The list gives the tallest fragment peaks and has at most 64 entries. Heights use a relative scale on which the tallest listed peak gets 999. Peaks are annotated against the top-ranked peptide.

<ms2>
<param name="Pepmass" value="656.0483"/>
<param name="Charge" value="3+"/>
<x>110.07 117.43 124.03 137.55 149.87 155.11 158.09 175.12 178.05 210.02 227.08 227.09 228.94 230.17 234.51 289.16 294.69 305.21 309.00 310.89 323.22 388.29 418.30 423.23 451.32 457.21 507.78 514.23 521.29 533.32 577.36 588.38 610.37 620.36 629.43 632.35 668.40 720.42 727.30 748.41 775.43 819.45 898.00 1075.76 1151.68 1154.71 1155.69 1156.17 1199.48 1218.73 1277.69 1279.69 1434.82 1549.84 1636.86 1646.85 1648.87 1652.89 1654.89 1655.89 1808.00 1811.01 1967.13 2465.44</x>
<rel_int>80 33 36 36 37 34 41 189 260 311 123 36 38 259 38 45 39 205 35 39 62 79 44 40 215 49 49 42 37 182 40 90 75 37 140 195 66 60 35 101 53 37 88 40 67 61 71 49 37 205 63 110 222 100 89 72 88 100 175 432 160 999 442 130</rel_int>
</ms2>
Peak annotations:
y1 175.12
y2 289.16
y5 632.35
y8 1218.73
b1 418.30
b2 533.32
b3 620.36
b4 748.41
y1-NH3 158.09
a4 720.42
tag ion 305.21
Peptide: [TMTpro]-IDSQPGK[TMTpro]PVFNR [90%]
PTMs: a TMTpro tag on the N-terminus and a TMTpro tag on K7 | Monoisotopic mass: 1965.1293 Da | Matched intensity: 18% | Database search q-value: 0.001 | Measured neutral mass: 1965.123 Da | Order not shown by the fragments: P5-K7, P8-F10

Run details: Peptides were generated by digestion with trypsin. Instrument: Orbitrap Exploris 480. These are deconvoluted peaks, so an ion of higher charge, the precursor included, can appear at its 1+ m/z.